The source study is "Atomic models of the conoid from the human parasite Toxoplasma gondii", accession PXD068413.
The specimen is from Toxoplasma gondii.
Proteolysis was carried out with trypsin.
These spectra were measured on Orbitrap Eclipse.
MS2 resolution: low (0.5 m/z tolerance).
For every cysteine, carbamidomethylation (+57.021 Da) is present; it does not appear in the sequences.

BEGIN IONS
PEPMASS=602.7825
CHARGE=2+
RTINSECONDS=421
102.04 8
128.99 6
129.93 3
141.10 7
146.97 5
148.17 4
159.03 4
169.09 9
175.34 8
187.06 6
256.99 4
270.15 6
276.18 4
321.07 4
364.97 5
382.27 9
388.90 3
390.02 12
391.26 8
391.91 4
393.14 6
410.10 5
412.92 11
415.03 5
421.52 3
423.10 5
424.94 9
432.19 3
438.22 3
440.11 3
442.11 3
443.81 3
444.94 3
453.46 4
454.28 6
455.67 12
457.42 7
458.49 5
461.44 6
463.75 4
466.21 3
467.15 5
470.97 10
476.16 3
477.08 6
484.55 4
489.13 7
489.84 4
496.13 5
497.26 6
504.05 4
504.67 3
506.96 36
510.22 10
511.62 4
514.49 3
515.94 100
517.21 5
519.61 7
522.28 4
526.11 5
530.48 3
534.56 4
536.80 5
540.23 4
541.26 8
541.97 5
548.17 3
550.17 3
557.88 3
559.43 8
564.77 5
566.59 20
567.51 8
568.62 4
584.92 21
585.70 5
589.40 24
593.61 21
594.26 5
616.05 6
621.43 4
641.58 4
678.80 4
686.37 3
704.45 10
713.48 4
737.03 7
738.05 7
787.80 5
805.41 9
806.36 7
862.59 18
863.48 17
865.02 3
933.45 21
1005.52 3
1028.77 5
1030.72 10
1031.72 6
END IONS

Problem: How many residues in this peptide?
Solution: Residue count: 14.

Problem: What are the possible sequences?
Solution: SSPAGTDGAAGSAR
Probability correct: 99%

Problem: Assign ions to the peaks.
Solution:
175.34 → y1 or b2
382.27 → b5-H2O
461.44 → y5
506.96 → y12-H2O++
515.94 → y12++
589.40 → y7
704.45 → y8
805.41 → y9
862.59 → y10
933.45 → y11
1030.72 → y12 or b13

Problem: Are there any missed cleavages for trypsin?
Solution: There are none.